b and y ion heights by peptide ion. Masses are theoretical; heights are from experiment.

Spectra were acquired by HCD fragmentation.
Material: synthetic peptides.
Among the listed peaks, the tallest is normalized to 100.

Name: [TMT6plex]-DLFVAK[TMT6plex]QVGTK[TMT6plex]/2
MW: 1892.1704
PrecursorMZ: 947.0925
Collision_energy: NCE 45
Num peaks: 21
345.197 100 b1
376.276 25 y1
458.281 61 b2
477.323 8 y2
534.345 25 y3
559.869 1 y6 2+
566.860 3 b6 2+
595.387 2 y7 2+
605.350 83 b3
630.889 3 b7 2+
633.413 14 y4
644.921 1 y8 2+
704.418 43 b4
761.472 8 y5
774.997 1 y10 2+
775.455 22 b5
1118.730 3 y6
1132.713 10 b6
1189.767 4 y7
1260.772 8 b7
1288.835 2 y8

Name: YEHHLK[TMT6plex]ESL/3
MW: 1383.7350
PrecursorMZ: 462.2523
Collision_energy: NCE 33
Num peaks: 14
110.071 82 Imm-H
132.102 62 y1
219.134 45 y2
293.113 15 b2
430.172 35 b3
478.292 63 y6 2+
519.290 44 b6 2+
546.822 100 y7 2+
567.231 18 b4
583.811 39 b7 2+
611.343 56 y8 2+
705.434 60 y4
818.518 38 y5
955.577 26 y6

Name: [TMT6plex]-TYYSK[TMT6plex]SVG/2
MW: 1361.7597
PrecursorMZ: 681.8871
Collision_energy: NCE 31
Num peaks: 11
331.218 60 b1
494.281 40 b2
551.321 52 b5 2+
594.837 99 b6 2+
619.398 31 y4
644.371 87 b7 2+
657.345 40 b3
706.430 68 y5
744.377 16 b4
869.493 69 y6
1032.556 100 y7

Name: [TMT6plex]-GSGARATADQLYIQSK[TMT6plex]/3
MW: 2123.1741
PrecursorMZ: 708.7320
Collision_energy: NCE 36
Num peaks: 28
296.187 1 y3 2+
329.695 5 b5 2+
374.224 1 b2
376.276 13 y1
415.738 1 b7 2+
451.256 2 b8 2+
463.308 26 y2
502.282 2 b4
508.770 100 b9 2+
572.799 25 b10 2+
591.366 34 y3
629.341 27 b11 2+
704.450 22 y4
710.873 32 b12 2+
767.415 11 b13 2+
831.444 10 b14 2+
867.514 17 y5
874.960 2 b15 2+
875.986 1 y14 2+
919.502 2 y15 2+
980.598 5 y6
1016.532 9 b9
1108.656 18 y7
1144.591 4 b10
1223.683 1 y8
1257.675 4 b11
1420.738 4 b12
1533.822 2 b13

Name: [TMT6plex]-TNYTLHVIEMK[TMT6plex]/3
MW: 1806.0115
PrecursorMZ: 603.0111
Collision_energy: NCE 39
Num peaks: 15
331.218 3 b1
376.276 38 y1
445.261 11 b2
480.261 42 b6 2+
507.316 33 y2
529.795 6 b7 2+
608.324 17 b3
636.359 44 y3
650.859 3 b9 2+
709.372 55 b4
749.443 68 y4
822.456 100 b5
848.511 27 y5
959.515 4 b6
985.570 4 y6

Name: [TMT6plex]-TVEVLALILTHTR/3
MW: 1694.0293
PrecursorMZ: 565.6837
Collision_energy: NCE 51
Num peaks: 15
175.119 14 y1
207.116 2 y3 2+
276.167 7 y2
331.218 22 b1
413.226 6 y3
430.286 24 b2
514.273 11 y4
559.329 100 b3
627.357 11 y5
658.397 50 b4
740.441 5 y6
771.481 19 b5
842.518 7 b6
853.525 2 y7
924.562 1 y8